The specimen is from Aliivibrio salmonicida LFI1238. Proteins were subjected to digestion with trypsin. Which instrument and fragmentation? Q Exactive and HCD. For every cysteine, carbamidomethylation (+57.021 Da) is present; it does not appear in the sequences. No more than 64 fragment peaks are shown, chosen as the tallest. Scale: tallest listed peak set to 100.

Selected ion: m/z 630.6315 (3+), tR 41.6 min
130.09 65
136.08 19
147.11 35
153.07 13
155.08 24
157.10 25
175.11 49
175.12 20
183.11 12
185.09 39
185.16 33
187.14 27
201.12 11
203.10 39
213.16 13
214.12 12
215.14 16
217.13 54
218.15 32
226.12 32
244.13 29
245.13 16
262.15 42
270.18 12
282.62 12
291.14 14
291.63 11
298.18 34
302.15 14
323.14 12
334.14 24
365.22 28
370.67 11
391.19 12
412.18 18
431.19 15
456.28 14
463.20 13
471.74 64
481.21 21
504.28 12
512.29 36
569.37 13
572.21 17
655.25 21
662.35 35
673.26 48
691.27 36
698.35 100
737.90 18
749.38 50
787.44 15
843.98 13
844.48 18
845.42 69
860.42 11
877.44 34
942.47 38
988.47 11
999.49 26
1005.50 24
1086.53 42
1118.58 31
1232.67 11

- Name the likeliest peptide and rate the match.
  EGDKCTISGPFGEFFAK
Probability: 0.99

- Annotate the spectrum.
    130.09 y1-NH3
  147.11 y1
  183.11 y3 2+
  201.12 y2-NH3
  218.15 y2
  302.15 internal-GPF
  334.14 internal-FGE
  365.22 y3
  412.18 b4-H2O
  431.19 internal-PFGE
  471.74 y8 2+
  481.21 internal-FGEF
  512.29 y4
  572.21 b5-H2O
  673.26 b6-H2O
  691.27 b6
  698.35 y6
  845.42 y7
  942.47 y8
  999.49 y9
  1086.53 y10
Probably co-isolated: TTLVDKLLQQSGTLESR/3 at m/z 630.35, with y1 175.12, b2 203.10, y2 262.15, y3 391.19, y4 504.28, y6 662.35, y7 749.38, y8 877.44, y9 1005.50, y10 1118.58